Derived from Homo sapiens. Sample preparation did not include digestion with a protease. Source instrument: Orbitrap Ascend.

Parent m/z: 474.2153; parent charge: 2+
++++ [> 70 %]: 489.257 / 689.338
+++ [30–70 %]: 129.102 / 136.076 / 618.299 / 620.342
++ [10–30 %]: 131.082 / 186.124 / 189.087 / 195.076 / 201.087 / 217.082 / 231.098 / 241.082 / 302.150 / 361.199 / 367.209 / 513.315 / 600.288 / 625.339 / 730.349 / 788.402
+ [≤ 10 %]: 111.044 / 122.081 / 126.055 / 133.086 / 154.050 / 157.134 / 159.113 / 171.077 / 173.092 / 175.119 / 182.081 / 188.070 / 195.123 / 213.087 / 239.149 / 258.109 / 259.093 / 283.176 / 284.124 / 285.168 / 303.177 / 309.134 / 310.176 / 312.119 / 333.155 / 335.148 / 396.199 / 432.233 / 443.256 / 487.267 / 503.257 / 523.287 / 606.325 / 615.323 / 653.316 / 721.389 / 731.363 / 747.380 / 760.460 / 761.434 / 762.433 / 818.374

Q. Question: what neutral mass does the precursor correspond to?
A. Applying (m/z − 1.00728) × 2 yields 946.416 Da.

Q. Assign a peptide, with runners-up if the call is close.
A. EEAEGARW
Match probability: 99%
Also possible: n/a

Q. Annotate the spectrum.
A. y2 at 361.199, y3 at 432.233, y4 at 489.257, y5 at 618.299, y6 at 689.338, y7 at 818.374, b2 at 259.093, y5-H2O at 600.288, b2-H2O at 241.082, b3-H2O at 312.119, a2 at 231.098, AEG internal at 258.109, GAR internal at 285.168